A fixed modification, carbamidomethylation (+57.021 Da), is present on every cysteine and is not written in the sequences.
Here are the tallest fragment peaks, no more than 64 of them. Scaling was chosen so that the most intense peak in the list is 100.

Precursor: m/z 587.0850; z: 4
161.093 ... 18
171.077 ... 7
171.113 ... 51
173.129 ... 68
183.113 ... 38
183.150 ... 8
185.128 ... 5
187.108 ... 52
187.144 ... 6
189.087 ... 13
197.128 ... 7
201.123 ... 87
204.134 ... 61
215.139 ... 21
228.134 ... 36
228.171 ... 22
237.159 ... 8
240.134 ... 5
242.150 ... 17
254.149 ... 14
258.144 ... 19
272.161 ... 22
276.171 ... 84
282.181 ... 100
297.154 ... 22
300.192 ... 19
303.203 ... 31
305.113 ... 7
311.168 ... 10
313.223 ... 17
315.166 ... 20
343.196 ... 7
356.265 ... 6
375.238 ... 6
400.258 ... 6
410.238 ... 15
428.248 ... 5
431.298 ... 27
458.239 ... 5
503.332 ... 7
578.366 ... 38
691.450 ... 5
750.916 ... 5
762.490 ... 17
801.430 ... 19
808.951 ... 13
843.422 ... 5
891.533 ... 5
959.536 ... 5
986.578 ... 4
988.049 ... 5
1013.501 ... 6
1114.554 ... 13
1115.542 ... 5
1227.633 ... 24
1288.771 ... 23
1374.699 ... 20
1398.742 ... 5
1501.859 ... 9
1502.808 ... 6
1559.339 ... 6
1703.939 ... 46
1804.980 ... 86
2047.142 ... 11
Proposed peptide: unidentified
Neutral mass: 2344.311 Da

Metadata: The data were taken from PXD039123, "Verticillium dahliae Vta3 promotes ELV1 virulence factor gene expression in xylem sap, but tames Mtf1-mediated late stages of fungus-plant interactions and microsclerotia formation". Sample species: Verticillium dahliae JR2. Conditions of this sample: strain: JR2; material: mycelium; medium: potato dextrose medium; time: 5 days growth; extract: GFP-Trap pull-down eluate. The protease used was trypsin. The instrument used was Q Exactive HF. The peak lists were processed by MaxQuant, which moves fragments of known charge to their 1+ m/z.